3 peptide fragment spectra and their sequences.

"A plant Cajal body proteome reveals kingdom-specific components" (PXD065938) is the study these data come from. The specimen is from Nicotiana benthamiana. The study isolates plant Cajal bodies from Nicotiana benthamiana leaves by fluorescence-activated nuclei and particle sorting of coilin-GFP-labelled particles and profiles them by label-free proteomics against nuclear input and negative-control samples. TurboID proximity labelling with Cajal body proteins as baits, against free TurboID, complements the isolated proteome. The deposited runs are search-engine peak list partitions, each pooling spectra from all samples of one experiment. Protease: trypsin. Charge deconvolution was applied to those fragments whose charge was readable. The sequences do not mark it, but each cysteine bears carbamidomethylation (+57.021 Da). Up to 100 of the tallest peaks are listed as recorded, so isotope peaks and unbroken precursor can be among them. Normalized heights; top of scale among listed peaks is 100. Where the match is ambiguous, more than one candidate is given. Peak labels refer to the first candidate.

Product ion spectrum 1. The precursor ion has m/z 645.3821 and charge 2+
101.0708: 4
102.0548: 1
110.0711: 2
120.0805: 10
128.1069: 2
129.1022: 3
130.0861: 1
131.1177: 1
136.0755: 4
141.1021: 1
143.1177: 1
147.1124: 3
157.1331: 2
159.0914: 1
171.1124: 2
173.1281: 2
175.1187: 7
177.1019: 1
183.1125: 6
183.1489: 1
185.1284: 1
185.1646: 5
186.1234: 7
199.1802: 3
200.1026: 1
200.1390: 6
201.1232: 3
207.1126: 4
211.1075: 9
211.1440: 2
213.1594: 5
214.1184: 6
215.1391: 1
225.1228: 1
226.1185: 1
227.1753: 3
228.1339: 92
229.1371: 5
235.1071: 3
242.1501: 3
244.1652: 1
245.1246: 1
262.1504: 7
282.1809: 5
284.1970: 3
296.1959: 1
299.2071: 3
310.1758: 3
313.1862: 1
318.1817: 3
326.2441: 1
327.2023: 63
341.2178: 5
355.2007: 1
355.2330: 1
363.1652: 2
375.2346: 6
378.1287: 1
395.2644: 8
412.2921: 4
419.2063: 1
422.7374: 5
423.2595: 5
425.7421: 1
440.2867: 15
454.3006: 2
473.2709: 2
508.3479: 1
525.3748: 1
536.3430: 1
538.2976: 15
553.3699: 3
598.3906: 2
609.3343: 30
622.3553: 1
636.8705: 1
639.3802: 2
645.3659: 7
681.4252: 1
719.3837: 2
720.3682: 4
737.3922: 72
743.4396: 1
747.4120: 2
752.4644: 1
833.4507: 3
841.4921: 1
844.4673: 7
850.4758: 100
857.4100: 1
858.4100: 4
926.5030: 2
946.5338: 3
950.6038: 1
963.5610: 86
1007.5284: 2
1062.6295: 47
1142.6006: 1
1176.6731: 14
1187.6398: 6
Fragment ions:
- y1, 175.1187
- y2, 262.1504
- y3, 375.2346
- y4, 538.2976
- y5, 609.3343
- y6, 737.3922
- y7, 850.4758
- y7^2+, 425.7421
- y8, 963.5610
- y9, 1062.6295
- y10, 1176.6731
- b2, 228.1339
- b3, 327.2023
- b4, 440.2867
- b5, 553.3699
- b6, 681.4252
- b7, 752.4644
- y2-NH3, 245.1246
- y6-H2O, 719.3837
- y6-NH3, 720.3682
- y7-NH3, 833.4507
- y8-NH3, 946.5338
- b2-NH3, 211.1075
- b3-NH3, 310.1758
- b4-NH3, 423.2595
- b5-NH3, 536.3430
- a2, 200.1390
- a3, 299.2071
- a4, 412.2921
- a5, 525.3748
- p-NH3^2+, 636.8705
- int. IS-CO, 173.1281
- int. IS-H2O, 183.1125
- int. VL-CO, 185.1646
- int. NV-CO, 186.1234
- int. LL-CO, 199.1802
- int. QA, 200.1026
- int. IS, 201.1232
- int. AY-CO, 207.1126
- int. VL, 213.1594
- int. NV, 214.1184
- int. LL, 227.1753
- int. AY, 235.1071
- int. LQ, 242.1501
- int. LQA, 313.1862
- int. VLL, 326.2441
- int. LLQ, 355.2330
- int. QAY, 363.1652
- int. VLLQ, 454.3006
- imm. Q, 101.0708
- imm. Y, 136.0755
- b2 isotope, 229.1371
Leading candidate: INVLLQAYISR 99%
Matched intensity: 85% | Measured neutral mass: 1288.750 Da

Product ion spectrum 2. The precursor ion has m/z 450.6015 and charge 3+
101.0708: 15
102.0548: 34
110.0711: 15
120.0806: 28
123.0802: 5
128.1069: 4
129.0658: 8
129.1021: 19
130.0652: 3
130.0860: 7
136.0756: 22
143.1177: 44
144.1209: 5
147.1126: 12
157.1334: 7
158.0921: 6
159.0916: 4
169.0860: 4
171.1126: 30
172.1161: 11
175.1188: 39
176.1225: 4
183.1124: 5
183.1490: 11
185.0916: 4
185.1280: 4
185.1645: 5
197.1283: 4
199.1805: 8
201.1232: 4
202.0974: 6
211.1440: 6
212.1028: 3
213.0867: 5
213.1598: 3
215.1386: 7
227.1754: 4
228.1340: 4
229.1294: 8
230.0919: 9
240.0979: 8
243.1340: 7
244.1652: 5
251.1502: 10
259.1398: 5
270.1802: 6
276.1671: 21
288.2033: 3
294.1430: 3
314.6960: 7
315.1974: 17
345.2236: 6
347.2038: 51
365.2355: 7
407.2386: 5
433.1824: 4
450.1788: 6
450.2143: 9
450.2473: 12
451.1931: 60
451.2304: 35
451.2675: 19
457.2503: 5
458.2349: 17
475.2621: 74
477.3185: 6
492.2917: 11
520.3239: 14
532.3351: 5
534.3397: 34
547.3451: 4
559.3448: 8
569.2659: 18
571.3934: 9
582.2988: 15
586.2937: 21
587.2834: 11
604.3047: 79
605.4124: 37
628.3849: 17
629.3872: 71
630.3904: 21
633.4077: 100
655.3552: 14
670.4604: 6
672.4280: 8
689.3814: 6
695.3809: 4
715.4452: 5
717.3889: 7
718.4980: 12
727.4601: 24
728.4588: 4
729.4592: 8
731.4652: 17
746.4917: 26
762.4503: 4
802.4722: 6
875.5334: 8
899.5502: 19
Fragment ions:
- y1, 175.1188
- y2, 276.1671
- y3, 347.2038
- y4, 475.2621
- y5, 604.3047
- y6, 717.3889
- b2, 227.1754
- b4, 477.3185
- b5, 534.3397
- b6, 633.4077
- b7, 746.4917
- b8, 875.5334
- y1-NH3, 158.0921
- y2-NH3, 259.1398
- y4-H2O, 457.2503
- y4-NH3, 458.2349
- y4-H2O^2+, 229.1294
- y5-H2O, 586.2937
- y5-NH3, 587.2834
- y5-NH3^2+, 294.1430
- a2, 199.1805
- a6, 605.4124
- a7, 718.4980
- int. LG-CO, 143.1177
- int. LG, 171.1126
- int. VI-CO, 185.1645
- int. VI, 213.1598
- int. IE-CO, 215.1386
- int. IE, 243.1340
- int. LH, 251.1502
- int. LGV, 270.1802
- int. HLGV, 407.2386
- imm. Q, 101.0708
- imm. E, 102.0548
- imm. H, 110.0711
- int. LG-CO isotope, 144.1209
- y1 isotope, 176.1225
Leading candidate: LLHLGVIEQATR 99%
Matched intensity: 52% | Measured neutral mass: 1348.783 Da

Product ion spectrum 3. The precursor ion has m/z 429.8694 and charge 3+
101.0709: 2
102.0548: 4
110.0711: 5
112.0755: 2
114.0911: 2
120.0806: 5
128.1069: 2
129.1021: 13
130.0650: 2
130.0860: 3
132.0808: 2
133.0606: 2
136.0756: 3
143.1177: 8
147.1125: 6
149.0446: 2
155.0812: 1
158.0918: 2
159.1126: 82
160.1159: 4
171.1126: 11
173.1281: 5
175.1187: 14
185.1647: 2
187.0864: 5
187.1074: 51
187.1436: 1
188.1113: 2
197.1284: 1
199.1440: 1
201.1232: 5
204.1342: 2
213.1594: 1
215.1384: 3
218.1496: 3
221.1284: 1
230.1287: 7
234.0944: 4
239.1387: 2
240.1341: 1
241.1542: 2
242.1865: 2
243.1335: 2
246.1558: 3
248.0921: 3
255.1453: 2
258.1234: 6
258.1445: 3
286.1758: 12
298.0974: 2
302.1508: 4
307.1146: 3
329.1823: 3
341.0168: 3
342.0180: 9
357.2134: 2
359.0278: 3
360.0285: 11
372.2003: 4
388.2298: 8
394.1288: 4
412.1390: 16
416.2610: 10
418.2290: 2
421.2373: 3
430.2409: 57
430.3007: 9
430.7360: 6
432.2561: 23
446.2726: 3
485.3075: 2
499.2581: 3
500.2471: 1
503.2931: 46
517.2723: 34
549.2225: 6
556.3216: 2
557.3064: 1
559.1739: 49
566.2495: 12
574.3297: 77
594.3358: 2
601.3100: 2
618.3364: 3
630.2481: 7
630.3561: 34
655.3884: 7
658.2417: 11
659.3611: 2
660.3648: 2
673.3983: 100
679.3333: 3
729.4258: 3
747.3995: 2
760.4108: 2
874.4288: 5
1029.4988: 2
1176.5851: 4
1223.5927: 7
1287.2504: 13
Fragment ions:
- y1, 175.1187
- y3, 388.2298
- y4, 517.2723
- y5, 630.3561
- y6, 729.4258
- b2, 298.0974
- b3, 412.1390
- b4, 559.1739
- b5, 658.2417
- y1-NH3, 158.0918
- y4-H2O, 499.2581
- y4-NH3, 500.2471
- b3-H2O, 394.1288
- a5, 630.2481
- imm. E, 102.0548
- imm. H, 110.0711
Leading candidate: HCNM(+15.99)VLENVR 99%
Matched intensity: 21% | Measured neutral mass: 1286.586 Da